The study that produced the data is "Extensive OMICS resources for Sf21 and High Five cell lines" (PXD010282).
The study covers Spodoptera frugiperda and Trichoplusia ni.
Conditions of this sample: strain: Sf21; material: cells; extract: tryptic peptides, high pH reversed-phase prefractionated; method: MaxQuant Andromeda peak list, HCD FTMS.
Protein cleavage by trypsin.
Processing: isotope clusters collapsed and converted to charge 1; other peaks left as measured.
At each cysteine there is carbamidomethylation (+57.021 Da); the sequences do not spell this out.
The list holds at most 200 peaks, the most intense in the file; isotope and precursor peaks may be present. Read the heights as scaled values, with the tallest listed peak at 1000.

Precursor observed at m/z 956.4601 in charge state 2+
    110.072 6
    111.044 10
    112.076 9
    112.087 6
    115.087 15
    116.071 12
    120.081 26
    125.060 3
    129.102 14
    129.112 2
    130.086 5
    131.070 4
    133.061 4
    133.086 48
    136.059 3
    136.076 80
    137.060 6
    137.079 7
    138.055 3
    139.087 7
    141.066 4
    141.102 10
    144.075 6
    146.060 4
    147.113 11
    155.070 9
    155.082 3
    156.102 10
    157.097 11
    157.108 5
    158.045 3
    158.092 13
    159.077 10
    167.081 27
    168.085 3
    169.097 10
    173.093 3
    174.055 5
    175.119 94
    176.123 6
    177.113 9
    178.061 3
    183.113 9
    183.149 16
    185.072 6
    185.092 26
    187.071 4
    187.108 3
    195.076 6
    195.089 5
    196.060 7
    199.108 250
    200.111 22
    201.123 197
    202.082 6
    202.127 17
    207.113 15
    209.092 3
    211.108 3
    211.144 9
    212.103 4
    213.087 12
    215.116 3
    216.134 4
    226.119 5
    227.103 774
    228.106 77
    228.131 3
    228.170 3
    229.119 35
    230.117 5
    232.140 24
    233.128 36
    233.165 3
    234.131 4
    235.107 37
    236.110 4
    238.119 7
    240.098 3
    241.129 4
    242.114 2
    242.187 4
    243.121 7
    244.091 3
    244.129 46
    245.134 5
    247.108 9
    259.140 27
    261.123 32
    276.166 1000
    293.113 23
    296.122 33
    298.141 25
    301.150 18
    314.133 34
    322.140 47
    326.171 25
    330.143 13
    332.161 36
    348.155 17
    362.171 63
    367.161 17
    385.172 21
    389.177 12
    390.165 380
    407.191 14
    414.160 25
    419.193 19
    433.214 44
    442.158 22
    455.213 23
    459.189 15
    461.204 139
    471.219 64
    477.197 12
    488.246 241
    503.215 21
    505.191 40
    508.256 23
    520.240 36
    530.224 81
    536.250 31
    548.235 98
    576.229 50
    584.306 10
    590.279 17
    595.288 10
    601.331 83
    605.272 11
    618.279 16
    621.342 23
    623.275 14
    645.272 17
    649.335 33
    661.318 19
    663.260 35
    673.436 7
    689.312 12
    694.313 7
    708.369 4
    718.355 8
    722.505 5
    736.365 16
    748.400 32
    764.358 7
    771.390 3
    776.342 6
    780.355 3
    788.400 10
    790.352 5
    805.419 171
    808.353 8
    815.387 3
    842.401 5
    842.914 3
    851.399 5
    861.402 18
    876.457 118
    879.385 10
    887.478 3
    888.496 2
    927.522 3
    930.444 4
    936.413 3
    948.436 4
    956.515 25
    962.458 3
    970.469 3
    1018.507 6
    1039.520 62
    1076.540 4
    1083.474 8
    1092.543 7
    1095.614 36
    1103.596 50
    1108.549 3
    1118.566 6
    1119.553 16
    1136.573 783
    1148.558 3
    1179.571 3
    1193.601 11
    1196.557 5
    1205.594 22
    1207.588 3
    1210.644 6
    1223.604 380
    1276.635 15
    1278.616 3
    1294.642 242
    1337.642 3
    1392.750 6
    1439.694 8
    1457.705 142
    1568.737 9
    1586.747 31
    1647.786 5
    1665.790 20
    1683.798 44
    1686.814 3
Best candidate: DIPEYASPYAGFLPDTR
Estimated probability: 99%
Close rivals: none in contention
Formula: C88H126N20O28
Monoisotopic mass: 1910.9050 Da
Share of listed intensity explained: 82%
Bond coverage: 14 of 16
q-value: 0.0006
Order taken from the database: D1-I2, P14-D15
Identified fragments:
m/z 175.119: y1
m/z 276.166: y2
m/z 488.246: y4
m/z 601.331: y5
m/z 748.400: y6
m/z 805.419: y7
m/z 876.457: y8
m/z 1039.520: y9
m/z 1136.573: y10
m/z 1223.604: y11
m/z 1294.642: y12
m/z 1457.705: y13
m/z 1586.747: y14
m/z 1683.798: y15
m/z 842.401: y15++
m/z 229.119: b2
m/z 326.171: b3
m/z 455.213: b4
m/z 618.279: b5
m/z 689.312: b6
m/z 776.342: b7
m/z 157.108: y1-H2O
m/z 158.092: y1-NH3
m/z 259.140: y2-NH3
m/z 471.219: y4-NH3
m/z 584.306: y5-NH3
m/z 788.400: y7-NH3
m/z 1118.566: y10-H2O
m/z 1119.553: y10-NH3
m/z 1205.594: y11-H2O
m/z 1276.635: y12-H2O
m/z 1439.694: y13-H2O
m/z 1568.737: y14-H2O
m/z 1665.790: y15-H2O
m/z 211.108: b2-H2O
m/z 201.123: a2
m/z 590.279: a5
m/z 661.318: a6
m/z 141.066: internal-AS-H2O
m/z 157.097: internal-SP-CO
m/z 159.077: internal-AS
m/z 167.081: internal-SP-H2O
m/z 183.149: internal-IP-CO
m/z 185.092: internal-SP
m/z 199.108: internal-PE-CO
m/z 207.113: internal-YA-CO
m/z 209.092: internal-PE-H2O
m/z 211.144: internal-IP
m/z 213.087: internal-PD
m/z 227.103: internal-PE
m/z 233.128: internal-PY-CO
m/z 235.107: internal-YA
m/z 261.123: internal-PY
m/z 293.113: internal-EY
m/z 296.122: internal-PDT-H2O
m/z 314.133: internal-PDT
m/z 322.140: internal-YAS
m/z 330.143: internal-SPY-H2O
m/z 332.161: internal-PYA
m/z 348.155: internal-SPY
m/z 390.165: internal-PEY
m/z 419.193: internal-YASP
m/z 461.204: internal-PEYA
m/z 536.250: internal-PYAGF
m/z 548.235: internal-PEYAS
m/z 649.335: internal-PYAGFL
m/z 112.087: Imm-R-NH3
m/z 120.081: Imm-F
m/z 129.112: Imm-R
m/z 136.076: Imm-Y
m/z 137.079: Imm-Y 13C
m/z 168.085: internal-SP-H2O 13C
m/z 176.123: y1 13C
m/z 200.111: internal-PE-CO 13C
m/z 202.127: a2 13C
m/z 228.106: internal-PE 13C
m/z 234.131: internal-PY-CO 13C
m/z 236.110: internal-YA 13C